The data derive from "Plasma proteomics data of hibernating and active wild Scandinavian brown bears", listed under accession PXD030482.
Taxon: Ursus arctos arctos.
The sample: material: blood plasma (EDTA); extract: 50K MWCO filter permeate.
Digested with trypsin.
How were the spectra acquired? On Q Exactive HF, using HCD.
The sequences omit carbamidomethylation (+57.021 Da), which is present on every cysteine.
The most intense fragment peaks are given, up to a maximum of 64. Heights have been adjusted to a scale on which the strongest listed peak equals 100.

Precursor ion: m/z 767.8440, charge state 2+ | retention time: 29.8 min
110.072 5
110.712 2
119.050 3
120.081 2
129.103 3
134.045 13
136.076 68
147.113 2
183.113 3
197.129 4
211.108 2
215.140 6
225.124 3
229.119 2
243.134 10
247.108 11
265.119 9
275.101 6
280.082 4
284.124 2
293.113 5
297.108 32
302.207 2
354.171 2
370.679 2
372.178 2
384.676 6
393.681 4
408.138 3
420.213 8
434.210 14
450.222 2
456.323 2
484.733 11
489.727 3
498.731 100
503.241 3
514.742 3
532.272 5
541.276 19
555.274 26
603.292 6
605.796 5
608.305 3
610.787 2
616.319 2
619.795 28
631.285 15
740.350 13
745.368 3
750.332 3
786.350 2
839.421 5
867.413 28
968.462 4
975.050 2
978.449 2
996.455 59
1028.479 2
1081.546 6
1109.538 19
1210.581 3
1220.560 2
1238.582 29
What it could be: {"[Gln->pyro-Glu]-QVGPEHHVEIEYD": "99%"}
PTMs: cyclisation to pyroglutamate on the N-terminus
Theoretical neutral mass: 1533.6736 Da
Intensity explained: 81%
Cleavages seen: 8 of 12
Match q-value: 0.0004
Protein match: Fibrinogen gamma chain (FGG, A0A452UNH2)
Position in protein: 434-446
Measured neutral mass: 1533.673 Da
Order not shown by the fragments: Q1-V2, G3-H6
Peaks accounted for: 110.07: H immonium, 134.05: y1, 136.08: Y immonium, 183.11: a2, 211.11: b2, 215.14: int EI-28, 225.12: int EI-18, 229.12: int VE, 243.13: int EI, 265.12: int EY-28, 275.10: int EY-18, 284.12: int GPE, 293.11: int EY, 297.11: y2, 372.18: int EIE, 384.68: b7^2, 408.14: y3-18, 434.21: b8^2, 489.73: b9-18^2, 498.73: b9^2, 503.24: int EHHV, 555.27: b10^2, 603.29: a6, 610.79: b11-18^2, 619.80: b11^2, 631.29: b6, 750.33: b7-18, 839.42: a8, 867.41: b8, 968.46: a9, 978.45: b9-18, 996.46: b9, 1081.55: a10, 1109.54: b10, 1210.58: a11, 1238.58: b11